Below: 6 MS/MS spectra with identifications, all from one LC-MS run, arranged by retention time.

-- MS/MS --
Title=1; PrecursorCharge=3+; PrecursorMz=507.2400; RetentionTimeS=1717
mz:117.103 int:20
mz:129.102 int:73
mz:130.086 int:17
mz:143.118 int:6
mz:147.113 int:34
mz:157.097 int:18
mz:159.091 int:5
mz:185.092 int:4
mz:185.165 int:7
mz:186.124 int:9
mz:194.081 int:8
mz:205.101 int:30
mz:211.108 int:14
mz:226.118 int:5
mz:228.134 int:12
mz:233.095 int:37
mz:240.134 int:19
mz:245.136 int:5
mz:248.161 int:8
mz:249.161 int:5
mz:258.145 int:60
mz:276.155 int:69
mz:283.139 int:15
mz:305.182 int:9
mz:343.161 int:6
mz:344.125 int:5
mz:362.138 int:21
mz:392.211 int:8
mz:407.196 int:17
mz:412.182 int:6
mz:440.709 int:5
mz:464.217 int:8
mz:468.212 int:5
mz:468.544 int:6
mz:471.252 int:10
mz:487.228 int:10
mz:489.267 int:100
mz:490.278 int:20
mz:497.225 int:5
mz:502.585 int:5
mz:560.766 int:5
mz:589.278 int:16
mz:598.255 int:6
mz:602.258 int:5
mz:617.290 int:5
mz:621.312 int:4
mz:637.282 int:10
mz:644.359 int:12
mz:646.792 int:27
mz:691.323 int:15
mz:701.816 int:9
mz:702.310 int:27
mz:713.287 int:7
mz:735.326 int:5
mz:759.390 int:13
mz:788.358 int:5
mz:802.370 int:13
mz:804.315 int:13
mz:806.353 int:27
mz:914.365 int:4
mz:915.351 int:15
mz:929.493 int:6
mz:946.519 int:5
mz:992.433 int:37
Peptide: VQN[Deamidated]GKWDSDPSGTK
Reliability: 99%
Also possible: n/a
Matched intensity: 46%
Measured neutral mass: 1518.698 Da
Order taken from the database: V1-Q2, S8-D9
Peak annotations:
  147.113 y1
  248.161 y2
  305.182 y3
  392.211 y4
  489.267 y5
  245.136 y5^2
  691.323 y7
  806.353 y8
  992.433 y9
  560.766 y10^2
  589.278 y11^2
  646.792 y12^2
  228.134 b2
  343.161 b3
  129.102 y1-H2O
  130.086 y1-NH3
  471.252 y5-H2O
  701.816 y13-H2O^2
  702.310 y13-NH3^2
  211.108 b2-NH3
  487.228 N[Deamidated]GKW internal
  159.091 imm(W)

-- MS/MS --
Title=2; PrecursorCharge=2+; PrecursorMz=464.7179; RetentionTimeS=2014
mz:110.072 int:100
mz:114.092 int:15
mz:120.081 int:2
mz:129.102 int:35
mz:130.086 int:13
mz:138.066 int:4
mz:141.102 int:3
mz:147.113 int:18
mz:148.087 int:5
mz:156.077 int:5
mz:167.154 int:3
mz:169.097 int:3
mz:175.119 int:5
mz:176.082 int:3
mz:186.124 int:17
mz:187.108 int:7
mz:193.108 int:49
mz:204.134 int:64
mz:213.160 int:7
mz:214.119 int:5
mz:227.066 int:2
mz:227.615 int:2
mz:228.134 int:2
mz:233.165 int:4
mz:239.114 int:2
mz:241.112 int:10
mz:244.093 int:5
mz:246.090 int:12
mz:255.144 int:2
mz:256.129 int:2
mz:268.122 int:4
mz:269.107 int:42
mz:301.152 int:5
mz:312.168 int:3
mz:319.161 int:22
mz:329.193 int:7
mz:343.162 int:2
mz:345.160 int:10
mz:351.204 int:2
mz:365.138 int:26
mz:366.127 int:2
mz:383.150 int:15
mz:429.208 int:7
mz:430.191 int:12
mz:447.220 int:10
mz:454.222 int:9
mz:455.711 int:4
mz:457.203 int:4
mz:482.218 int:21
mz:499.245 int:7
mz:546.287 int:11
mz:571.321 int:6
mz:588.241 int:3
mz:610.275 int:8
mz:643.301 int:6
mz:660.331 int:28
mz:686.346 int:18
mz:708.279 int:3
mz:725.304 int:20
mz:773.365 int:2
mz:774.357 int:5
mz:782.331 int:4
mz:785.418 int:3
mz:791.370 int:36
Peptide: HMNVQN[Deamidated]GK
Reliability: 99%
Also possible: n/a
Matched intensity: 77%
Measured neutral mass: 927.421 Da
Order taken from the database: none
Peak annotations:
  147.113 y1
  204.134 y2
  319.161 y3
  447.220 y4
  546.287 y5
  660.331 y6
  791.370 y7
  269.107 b2
  383.150 b3
  482.218 b4
  610.275 b5
  725.304 b6
  782.331 b7
  129.102 y1-H2O
  130.086 y1-NH3
  186.124 y2-H2O
  187.108 y2-NH3
  301.152 y3-H2O
  429.208 y4-H2O
  430.191 y4-NH3
  643.301 y6-NH3
  365.138 b3-H2O
  366.127 b3-NH3
  708.279 b6-NH3
  241.112 a2
  454.222 a4
  455.711 precursor-H2O^2
  214.119 NV internal
  228.134 VQ internal
  244.093 QN[Deamidated] internal
  246.090 MN internal
  343.162 VQN[Deamidated] internal
  345.160 MNV internal
  457.203 NVQN[Deamidated] internal
  110.072 imm(H)

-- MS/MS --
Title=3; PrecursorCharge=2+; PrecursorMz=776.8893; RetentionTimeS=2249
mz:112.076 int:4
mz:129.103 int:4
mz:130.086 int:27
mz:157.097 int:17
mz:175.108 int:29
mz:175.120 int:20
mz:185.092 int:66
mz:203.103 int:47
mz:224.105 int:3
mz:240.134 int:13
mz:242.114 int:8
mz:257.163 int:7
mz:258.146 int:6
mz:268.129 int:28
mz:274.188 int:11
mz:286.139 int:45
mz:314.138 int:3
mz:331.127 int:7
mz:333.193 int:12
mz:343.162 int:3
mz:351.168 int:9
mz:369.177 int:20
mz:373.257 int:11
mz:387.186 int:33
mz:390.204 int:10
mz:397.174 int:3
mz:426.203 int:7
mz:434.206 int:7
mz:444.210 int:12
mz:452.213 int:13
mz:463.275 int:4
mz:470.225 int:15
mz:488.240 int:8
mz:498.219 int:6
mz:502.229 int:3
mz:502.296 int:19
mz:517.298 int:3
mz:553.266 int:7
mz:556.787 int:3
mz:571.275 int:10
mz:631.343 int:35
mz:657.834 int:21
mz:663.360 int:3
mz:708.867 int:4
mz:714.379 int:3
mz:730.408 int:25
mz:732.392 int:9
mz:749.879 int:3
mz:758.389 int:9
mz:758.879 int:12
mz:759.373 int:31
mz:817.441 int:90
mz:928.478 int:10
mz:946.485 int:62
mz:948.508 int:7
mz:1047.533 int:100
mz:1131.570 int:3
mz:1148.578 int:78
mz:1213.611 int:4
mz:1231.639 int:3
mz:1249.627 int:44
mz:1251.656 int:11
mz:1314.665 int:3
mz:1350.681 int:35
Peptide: TTTTTTESVEEVVR
Reliability: 99%
Also possible: n/a
Matched intensity: 66%
Measured neutral mass: 1551.764 Da
Order taken from the database: none
Peak annotations:
  175.120 y1
  274.188 y2
  373.257 y3
  502.296 y4
  631.343 y5
  730.408 y6
  817.441 y7
  946.485 y8
  1047.533 y9
  1148.578 y10
  1249.627 y11
  1350.681 y12
  203.103 b2
  257.163 y2-NH3
  928.478 y8-H2O
  185.092 b2-H2O
  286.139 b3-H2O
  387.186 b4-H2O
  488.240 b5-H2O
  175.108 a2

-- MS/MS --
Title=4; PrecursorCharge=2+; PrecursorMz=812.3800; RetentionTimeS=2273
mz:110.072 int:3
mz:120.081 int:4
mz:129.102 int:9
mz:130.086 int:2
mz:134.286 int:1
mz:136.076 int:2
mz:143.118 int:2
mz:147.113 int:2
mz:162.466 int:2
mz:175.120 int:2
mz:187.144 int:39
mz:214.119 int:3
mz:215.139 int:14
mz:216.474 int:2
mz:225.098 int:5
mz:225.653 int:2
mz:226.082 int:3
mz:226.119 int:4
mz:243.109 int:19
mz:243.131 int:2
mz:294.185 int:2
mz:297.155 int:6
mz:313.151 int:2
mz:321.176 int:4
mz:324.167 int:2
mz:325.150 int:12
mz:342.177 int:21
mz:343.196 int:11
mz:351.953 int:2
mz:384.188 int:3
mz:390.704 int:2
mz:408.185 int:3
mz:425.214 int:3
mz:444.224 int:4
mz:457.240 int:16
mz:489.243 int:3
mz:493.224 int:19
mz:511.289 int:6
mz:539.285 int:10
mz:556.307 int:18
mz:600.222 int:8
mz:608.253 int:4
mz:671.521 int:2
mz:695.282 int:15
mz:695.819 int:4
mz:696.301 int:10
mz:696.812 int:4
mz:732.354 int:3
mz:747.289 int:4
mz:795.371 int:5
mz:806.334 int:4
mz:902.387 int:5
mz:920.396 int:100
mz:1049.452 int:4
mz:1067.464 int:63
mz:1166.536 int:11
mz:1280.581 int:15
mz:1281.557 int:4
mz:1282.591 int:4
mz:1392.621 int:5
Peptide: TIQNVFPQSDGDSSK via the M+1 peak
Reliability: 90%
Also possible: n/a
Matched intensity: 81%
Measured neutral mass: 1622.745 Da (M+1 peak)
Order taken from the database: T1-I2, P7-Q8, G11-D12
Peak annotations:
  147.113 y1
  321.176 y3
  493.224 y5
  608.253 y6
  695.282 y7
  920.396 y9
  1067.464 y10
  1166.536 y11
  1280.581 y12
  215.139 b2
  343.196 b3
  457.240 b4
  556.307 b5
  129.102 y1-H2O
  130.086 y1-NH3
  902.387 y9-H2O
  1049.452 y10-H2O
  695.819 y13-H2O^2
  696.301 y13-NH3^2
  539.285 b5-NH3
  187.144 a2
  214.119 NV internal
  226.119 PQ internal
  243.109 QN internal
  313.151 PQS internal
  342.177 QNV internal
  489.243 QNVF internal
  600.222 PQSDGD internal
  120.081 imm(F)

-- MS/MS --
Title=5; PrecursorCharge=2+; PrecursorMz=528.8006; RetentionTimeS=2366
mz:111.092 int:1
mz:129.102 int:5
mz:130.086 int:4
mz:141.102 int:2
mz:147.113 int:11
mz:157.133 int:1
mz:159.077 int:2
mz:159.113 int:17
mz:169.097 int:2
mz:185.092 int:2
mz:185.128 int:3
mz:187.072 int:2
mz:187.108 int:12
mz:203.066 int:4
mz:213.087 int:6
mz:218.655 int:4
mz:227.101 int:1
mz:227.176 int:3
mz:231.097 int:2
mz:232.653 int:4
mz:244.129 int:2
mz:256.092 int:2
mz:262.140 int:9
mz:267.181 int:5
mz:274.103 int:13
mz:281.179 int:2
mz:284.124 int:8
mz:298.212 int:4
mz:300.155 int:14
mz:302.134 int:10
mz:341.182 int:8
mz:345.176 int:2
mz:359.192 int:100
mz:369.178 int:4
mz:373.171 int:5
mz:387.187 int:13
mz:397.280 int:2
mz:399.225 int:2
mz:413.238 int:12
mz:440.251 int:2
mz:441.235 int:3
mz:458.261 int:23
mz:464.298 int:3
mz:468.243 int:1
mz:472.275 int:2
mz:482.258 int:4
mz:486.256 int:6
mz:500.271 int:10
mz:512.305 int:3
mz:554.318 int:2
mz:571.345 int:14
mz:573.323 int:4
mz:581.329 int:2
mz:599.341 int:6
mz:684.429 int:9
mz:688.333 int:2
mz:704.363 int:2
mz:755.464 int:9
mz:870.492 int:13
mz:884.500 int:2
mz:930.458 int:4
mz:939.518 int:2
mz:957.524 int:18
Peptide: VSDALLVPDK
Reliability: 99%
Also possible: n/a
Matched intensity: 86%
Measured neutral mass: 1055.587 Da
Order taken from the database: none
Peak annotations:
  147.113 y1
  262.140 y2
  359.192 y3
  458.261 y4
  571.345 y5
  684.429 y6
  755.464 y7
  870.492 y8
  957.524 y9
  187.108 b2
  302.134 b3
  373.171 b4
  486.256 b5
  599.341 b6
  129.102 y1-H2O
  130.086 y1-NH3
  244.129 y2-H2O
  341.182 y3-H2O
  440.251 y4-H2O
  441.235 y4-NH3
  554.318 y5-NH3
  939.518 y9-H2O
  169.097 b2-H2O
  284.124 b3-H2O
  468.243 b5-H2O
  581.329 b6-H2O
  159.113 a2
  345.176 a4
  157.133 AL-CO internal
  159.077 DA-CO internal
  185.092 PD-CO internal
  185.128 AL internal
  187.072 DA internal
  203.066 SD internal
  213.087 PD internal
  227.176 LL internal
  256.092 SDA-H2O internal
  274.103 SDA internal
  298.212 ALL internal
  300.155 DAL internal
  387.187 SDAL internal
  397.280 ALLV internal
  413.238 DALL internal

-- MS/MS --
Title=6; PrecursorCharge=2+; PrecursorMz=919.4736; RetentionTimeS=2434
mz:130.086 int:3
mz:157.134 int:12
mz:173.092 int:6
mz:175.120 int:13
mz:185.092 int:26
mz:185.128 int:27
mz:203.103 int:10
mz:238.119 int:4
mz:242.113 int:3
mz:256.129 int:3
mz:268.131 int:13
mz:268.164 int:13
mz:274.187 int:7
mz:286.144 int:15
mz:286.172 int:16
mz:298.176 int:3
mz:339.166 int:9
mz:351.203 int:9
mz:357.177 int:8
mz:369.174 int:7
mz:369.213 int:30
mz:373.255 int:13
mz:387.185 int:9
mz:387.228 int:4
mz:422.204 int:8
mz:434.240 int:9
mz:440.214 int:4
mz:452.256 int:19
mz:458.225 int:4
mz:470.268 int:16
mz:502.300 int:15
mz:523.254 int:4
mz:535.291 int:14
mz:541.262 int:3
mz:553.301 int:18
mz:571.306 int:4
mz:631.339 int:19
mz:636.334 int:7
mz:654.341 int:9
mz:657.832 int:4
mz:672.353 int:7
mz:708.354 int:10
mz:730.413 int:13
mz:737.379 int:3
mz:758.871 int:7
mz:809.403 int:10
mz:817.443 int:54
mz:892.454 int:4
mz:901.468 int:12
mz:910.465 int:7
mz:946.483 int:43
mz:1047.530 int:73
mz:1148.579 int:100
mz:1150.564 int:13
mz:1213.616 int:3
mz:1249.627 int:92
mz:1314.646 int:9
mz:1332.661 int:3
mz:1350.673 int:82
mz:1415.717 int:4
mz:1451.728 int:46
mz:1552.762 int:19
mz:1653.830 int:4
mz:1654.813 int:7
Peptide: IATTTTTTTESVEEVVR
Reliability: 99%
Also possible: n/a
Matched intensity: 75%
Measured neutral mass: 1836.933 Da
Order taken from the database: I1-A2
Peak annotations:
  175.120 y1
  274.187 y2
  373.255 y3
  502.300 y4
  631.339 y5
  730.413 y6
  817.443 y7
  946.483 y8
  1047.530 y9
  1148.579 y10
  1249.627 y11
  1350.673 y12
  1451.728 y13
  1552.762 y14
  1653.830 y15
  185.128 b2
  286.172 b3
  387.228 b4
  892.454 b9
  1332.661 y12-H2O
  268.164 b3-H2O
  369.213 b4-H2O
  470.268 b5-H2O
  571.306 b6-H2O
  672.353 b7-H2O
  157.134 a2
  910.465 precursor-H2O^2
  173.092 AT internal
  185.092 TT-H2O internal
  203.103 TT internal

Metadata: The sample was obtained from Homo sapiens. Ions fragmented via HCD.